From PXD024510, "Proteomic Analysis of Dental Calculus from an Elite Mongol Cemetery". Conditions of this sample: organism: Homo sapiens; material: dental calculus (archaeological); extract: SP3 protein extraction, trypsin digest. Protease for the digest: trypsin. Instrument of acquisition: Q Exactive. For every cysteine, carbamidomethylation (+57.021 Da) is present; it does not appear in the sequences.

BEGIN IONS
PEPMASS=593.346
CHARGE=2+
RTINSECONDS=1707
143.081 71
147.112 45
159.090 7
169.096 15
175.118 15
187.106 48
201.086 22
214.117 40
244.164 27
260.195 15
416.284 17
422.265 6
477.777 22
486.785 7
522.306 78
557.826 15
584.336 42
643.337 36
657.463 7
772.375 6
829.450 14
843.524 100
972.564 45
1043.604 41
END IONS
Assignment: AAAEGELKGVLK
Chance of being right: 0.99
Elemental formula: C52H92N14O17 | Monoisotopic mass: 1184.6765 Da | Share of listed intensity explained: 77% | Backbone bonds with an ion: 8 of 11 | Order not fixed by the main ion series: G5-E6, L7-K8, G9-V10
Explained peaks: y8 843.524, y10++ 522.306, b2 143.081, y9 972.564, y1 147.112, p-H2O++ 584.336, y10 1043.604, b3 214.117, internal-AE 201.086, y9-H2O++ 477.777, y4 416.284, y2 260.195, y11++ 557.826, y9++ 486.785, y6 657.463, y8++ 422.265